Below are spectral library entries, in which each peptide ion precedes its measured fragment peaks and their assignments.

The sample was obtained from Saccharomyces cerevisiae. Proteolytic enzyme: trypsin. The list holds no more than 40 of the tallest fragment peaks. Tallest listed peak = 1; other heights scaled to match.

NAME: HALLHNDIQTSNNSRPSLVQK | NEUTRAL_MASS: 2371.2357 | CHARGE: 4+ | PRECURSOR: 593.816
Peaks
356.072; 1.000,
355.072; 0.937,
110.072; 0.312 "H immonium",
401.206; 0.297 "b7^2",
357.068; 0.174,
285.011; 0.163,
129.103; 0.142 "y1-H2O",
589.812; 0.137 "precursor-NH3^4+i",
147.114; 0.124 "y1",
221.085; 0.122,
729.888; 0.120 "y13^2",
299.064; 0.110,
286.671; 0.099 "b5^2",
666.358; 0.077 "y12^2+i",
281.053; 0.076,
239.096; 0.074,
101.071; 0.072 "Q immonium",
435.271; 0.071 "b4",
149.046; 0.071,
209.104; 0.070 "b2",
521.776; 0.066 "b9^2",
443.753; 0.065,
665.859; 0.065 "y12^2",
629.320; 0.058 "b17^3",
457.748; 0.056 "b8^2",
589.563; 0.050 "precursor-NH3^4",
401.986; 0.050,
130.086; 0.049 "y1-NH3",
722.391; 0.049,
416.038; 0.048,
343.694; 0.047 "b6^2",
415.043; 0.045,
615.335; 0.045 "y11^2",
572.320; 0.044,
667.017; 0.043 "b18^3",
721.378; 0.041 "y13-NH3^2",
266.999; 0.041,
257.161; 0.039 "y2-H2O",
589.313; 0.036 "precursor-H2O^4",
901.480; 0.035
Posterior probability: 0.99

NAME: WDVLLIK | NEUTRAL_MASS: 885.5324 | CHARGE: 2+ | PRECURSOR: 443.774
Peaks
170.061; 1.000,
159.092; 0.918 "W immonium",
700.463; 0.553 "y6",
147.113; 0.456 "y1",
435.262; 0.410 "precursor-NH3^2",
328.187; 0.369 "int. DVL",
132.081; 0.335,
129.103; 0.271 "y1-H2O",
260.198; 0.254 "y2",
130.087; 0.250 "y1-NH3",
441.273; 0.242 "int. DVLL",
497.242; 0.228,
285.089; 0.201,
585.437; 0.200 "y5",
130.066; 0.198,
244.167; 0.195,
187.145; 0.163,
672.431; 0.162,
373.283; 0.148 "y3",
120.081; 0.136,
486.367; 0.132 "y4",
628.416; 0.129,
384.157; 0.117,
326.245; 0.107 "int. VLL",
215.140; 0.104,
559.346; 0.102,
302.116; 0.099 "b2",
215.104; 0.097 "int. DV",
469.247; 0.094,
610.324; 0.093,
773.485; 0.087,
582.330; 0.085,
175.120; 0.082,
221.085; 0.078,
356.164; 0.074,
227.177; 0.072 "int. LL",
233.166; 0.067,
515.336; 0.062,
401.183; 0.062 "b3",
213.161; 0.061 "int. VL"
Posterior probability: 0.99

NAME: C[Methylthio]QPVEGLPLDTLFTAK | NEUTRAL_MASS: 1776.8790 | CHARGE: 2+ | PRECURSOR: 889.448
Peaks
1005.566; 1.000 "y9",
169.134; 0.428 "int. PV-CO",
326.173; 0.333 "int. PVE",
278.064; 0.314 "b2",
1304.714; 0.275 "y12",
1175.673; 0.270 "y11",
197.129; 0.266 "int. PV",
167.031; 0.261,
129.103; 0.218 "y1-H2O",
383.193; 0.217 "int. PVEG",
468.284; 0.210,
120.081; 0.197 "F immonium",
1500.835; 0.169 "y14",
122.010; 0.143 "a1",
496.279; 0.138 "int. PVEGL",
680.400; 0.106 "y6",
466.268; 0.101 "y4",
261.038; 0.091 "b2-NH3",
136.076; 0.077,
227.103; 0.077,
159.092; 0.074,
182.069; 0.073,
1403.781; 0.072 "y13",
1118.655; 0.066 "y10",
1286.700; 0.066 "y12-H2O",
566.368; 0.061,
795.428; 0.060 "y7",
750.920; 0.060 "y14^2",
147.114; 0.057 "y1",
319.200; 0.057 "y3",
540.306; 0.052 "int. PLDTL",
427.222; 0.050 "int. PLDT",
687.375; 0.047 "int. PLDTLF",
987.559; 0.046 "y9-H2O",
375.116; 0.045 "b3",
770.413; 0.043,
859.464; 0.042,
841.435; 0.042,
788.427; 0.040,
821.442; 0.039
Posterior probability: 0.99

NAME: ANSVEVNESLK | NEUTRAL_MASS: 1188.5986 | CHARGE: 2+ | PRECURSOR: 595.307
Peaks
357.070; 1.000,
355.072; 0.762,
129.103; 0.379 "y1-H2O",
818.420; 0.364 "y7",
285.010; 0.314,
110.072; 0.245,
287.010; 0.226,
299.063; 0.225,
1004.533; 0.219 "y9",
221.086; 0.195,
186.089; 0.174 "b2",
136.076; 0.151,
147.113; 0.142 "y1",
281.052; 0.132,
301.063; 0.124,
149.046; 0.117,
255.110; 0.117 "b3-H2O",
917.506; 0.115 "y8",
159.114; 0.107,
689.383; 0.106 "y6",
327.169; 0.104,
402.981; 0.095,
239.096; 0.090,
241.096; 0.087,
547.297; 0.080,
273.119; 0.077 "b3",
158.093; 0.075 "a2",
175.119; 0.074,
240.138; 0.068,
141.066; 0.068,
599.904; 0.066,
331.129; 0.064 "int. NES",
145.802; 0.057
Posterior probability: 0.99